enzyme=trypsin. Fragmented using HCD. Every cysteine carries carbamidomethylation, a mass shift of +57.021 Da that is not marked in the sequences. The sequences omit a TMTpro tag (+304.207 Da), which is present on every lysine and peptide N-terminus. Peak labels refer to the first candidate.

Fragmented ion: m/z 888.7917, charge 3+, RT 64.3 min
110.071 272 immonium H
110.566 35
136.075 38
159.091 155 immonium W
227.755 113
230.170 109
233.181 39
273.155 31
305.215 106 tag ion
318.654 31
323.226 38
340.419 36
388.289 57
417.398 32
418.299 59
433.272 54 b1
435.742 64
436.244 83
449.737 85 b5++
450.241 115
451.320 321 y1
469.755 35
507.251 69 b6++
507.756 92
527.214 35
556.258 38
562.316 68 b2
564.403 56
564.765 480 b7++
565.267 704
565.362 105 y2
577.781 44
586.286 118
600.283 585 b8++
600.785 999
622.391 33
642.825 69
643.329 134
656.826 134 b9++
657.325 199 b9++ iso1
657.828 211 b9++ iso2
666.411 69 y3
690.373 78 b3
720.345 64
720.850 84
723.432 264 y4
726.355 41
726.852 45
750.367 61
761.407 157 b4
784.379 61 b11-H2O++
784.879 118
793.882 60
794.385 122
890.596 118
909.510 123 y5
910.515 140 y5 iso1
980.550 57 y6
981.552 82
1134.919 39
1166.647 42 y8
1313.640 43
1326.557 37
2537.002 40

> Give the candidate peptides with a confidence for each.
QEQAHDDAIWSVAWGTNK
Conf.: secure

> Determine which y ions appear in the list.
y1, y2, y3, y4, y5, y6 and y8.